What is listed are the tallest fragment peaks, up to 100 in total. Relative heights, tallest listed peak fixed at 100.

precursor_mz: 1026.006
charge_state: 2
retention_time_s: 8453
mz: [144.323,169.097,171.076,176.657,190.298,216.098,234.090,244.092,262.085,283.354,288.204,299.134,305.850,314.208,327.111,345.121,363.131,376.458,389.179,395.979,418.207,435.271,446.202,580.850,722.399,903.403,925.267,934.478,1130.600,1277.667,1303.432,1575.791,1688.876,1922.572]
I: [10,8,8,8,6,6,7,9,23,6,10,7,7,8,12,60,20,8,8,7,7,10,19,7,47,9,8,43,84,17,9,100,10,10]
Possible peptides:
1) C(cam)TTLPSNFPVPDGMVFLR: secure
Mods: carbamidomethylation on C1
Formula: C92H143N23O26S2
Calculated mass: 2050.0016 Da
Bonds covered: 9 of 17
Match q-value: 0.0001
Taxon: Sparus aurata
Peak annotations:
1575.791: y14
1130.600: y10
345.121: b3-H2O
722.399: y6
934.478: y8
262.085: b2
363.131: b3
446.202: internal PSNF
1277.667: y11
435.271: y3
1688.876: y15
288.204: y2
903.403: b8-H2O
299.134: internal PSN
234.090: a2

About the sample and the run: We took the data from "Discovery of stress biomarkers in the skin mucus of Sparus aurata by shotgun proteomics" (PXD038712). The biological source of the sample is Sparus aurata. Sample conditions: material: skin mucus; treatment: hypoxia. The protease here was trypsin. Instrument used: Q Exactive.